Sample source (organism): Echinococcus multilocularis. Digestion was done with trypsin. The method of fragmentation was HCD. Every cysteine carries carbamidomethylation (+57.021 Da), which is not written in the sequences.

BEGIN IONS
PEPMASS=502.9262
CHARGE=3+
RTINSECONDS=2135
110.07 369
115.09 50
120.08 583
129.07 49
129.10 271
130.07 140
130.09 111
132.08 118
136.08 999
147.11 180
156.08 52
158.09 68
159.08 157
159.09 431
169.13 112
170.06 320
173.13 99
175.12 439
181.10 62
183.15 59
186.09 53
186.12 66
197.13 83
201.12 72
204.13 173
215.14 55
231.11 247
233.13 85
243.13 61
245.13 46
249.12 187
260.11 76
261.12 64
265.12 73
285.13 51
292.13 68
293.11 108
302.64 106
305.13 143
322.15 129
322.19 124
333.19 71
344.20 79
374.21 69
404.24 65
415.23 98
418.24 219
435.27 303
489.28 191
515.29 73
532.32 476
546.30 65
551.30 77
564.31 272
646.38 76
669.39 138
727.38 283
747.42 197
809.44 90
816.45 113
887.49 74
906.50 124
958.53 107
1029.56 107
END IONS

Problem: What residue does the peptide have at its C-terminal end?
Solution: It is arginine (R).

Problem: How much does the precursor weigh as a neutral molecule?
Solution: In daltons, 1505.757, from (m/z − 1.00728) × 3.

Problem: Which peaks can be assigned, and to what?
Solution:
y1 +R	175.12
y3 +FL	435.27
y4 +P	532.32
y5 +H	669.39
y6 +F	816.45
y7 +A	887.49
y8 +A	958.53
y9 +A	1029.56
y9++	515.29
y1-NH3	158.09
y3-NH3	418.24
a2	322.15
PF internal	245.13
FH internal	285.13
YQ internal	292.13
immonium H	110.07
immonium F	120.08
immonium Y	136.08
immonium W	159.09

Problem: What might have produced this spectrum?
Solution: WYQAAAFHPFLR (prob. 99%)